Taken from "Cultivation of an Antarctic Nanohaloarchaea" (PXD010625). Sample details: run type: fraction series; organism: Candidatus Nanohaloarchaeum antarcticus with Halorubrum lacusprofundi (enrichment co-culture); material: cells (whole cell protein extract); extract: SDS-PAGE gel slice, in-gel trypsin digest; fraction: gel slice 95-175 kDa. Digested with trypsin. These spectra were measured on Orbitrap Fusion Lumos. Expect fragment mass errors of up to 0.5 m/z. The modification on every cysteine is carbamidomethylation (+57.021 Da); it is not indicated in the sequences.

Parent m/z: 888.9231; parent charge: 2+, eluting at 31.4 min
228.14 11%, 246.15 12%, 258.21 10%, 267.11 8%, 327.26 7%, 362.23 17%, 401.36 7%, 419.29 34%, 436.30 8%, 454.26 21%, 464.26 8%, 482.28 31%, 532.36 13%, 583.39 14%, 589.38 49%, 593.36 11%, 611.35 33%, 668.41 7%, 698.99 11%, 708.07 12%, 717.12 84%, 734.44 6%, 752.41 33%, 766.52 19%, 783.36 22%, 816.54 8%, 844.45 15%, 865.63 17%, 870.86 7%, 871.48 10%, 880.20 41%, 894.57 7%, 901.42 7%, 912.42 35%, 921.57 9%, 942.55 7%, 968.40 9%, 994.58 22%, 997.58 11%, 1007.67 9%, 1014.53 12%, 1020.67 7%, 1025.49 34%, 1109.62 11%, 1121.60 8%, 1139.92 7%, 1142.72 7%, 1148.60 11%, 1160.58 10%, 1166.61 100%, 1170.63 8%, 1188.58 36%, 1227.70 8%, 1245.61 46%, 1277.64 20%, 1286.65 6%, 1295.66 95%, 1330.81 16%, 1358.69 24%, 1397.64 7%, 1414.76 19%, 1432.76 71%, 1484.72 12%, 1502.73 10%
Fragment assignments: 362.23 y3, 419.29 y4, 532.36 y5, 589.38 y6, 752.41 y7, 865.63 y8, 994.58 y9, 1109.62 y10, 1166.61 y11, 1295.66 y12, 1432.76 y13, 717.12 y13^2+, 766.52 y14^2+, 246.15 b3, 482.28 b5, 611.35 b6, 668.41 b7, 783.36 b8, 912.42 b9, 1025.49 b10, 1188.58 b11, 1245.61 b12, 1358.69 b13, 1502.73 b15, 258.21 y2-NH3, 401.36 y4-H2O, 734.44 y7-H2O, 1148.60 y11-H2O, 1277.64 y12-H2O, 1414.76 y13-H2O, 708.07 y13-H2O^2+, 228.14 b3-H2O, 327.26 b4-H2O, 464.26 b5-H2O, 593.36 b6-H2O, 894.57 b9-H2O, 1170.63 b11-H2O, 1227.70 b12-H2O, 1397.64 b14-H2O, 1484.72 b15-H2O, 454.26 a5, 583.39 a6, 1160.58 a11, 880.20 precursor-H2O^2+
Proposed sequence: SGTVHEGDELYGIGSQK
Estimated confidence: 0.99
PTMs: none | Theoretical neutral mass: 1775.8326 Da | Share of listed intensity explained: 86% | Cleavages seen: 13 of 16 | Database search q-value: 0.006